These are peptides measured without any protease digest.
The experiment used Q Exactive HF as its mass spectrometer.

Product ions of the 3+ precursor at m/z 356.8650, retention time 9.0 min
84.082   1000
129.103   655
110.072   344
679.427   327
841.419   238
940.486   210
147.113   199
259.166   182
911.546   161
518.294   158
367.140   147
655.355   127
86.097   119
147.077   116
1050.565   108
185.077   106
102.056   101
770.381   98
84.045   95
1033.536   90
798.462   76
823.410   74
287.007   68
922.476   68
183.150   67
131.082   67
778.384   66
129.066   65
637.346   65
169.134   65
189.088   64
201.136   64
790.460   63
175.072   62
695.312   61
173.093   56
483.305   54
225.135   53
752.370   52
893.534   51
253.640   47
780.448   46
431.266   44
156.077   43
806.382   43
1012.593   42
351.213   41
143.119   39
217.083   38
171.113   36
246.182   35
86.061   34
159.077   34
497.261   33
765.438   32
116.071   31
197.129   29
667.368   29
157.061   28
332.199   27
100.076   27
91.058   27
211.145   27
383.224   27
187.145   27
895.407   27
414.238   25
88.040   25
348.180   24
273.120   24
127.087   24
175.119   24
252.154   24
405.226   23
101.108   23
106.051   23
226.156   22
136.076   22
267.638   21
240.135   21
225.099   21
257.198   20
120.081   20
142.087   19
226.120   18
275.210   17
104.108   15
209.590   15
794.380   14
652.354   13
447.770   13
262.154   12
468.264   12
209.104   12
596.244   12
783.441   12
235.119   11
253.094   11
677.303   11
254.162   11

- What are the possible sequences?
  KVADHSGQVK - 0.99

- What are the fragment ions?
  imm(Q-17) 84.045, imm(K-17) 84.082, imm(D) 88.040, a1 101.108, imm(H) 110.072, y1-18 129.103, y1 147.113, b2-17 211.145, y2 246.182, b5-17^2+ 267.638, int SGQ 273.120, b7^2+ 348.180, b4 414.238, y4 431.266, y5 518.294, y6-18 637.346, y6 655.355, y7-18 752.370, y7 770.381, b8-17 806.382, b8 823.410, y8 841.419, b9 922.476, y9 940.486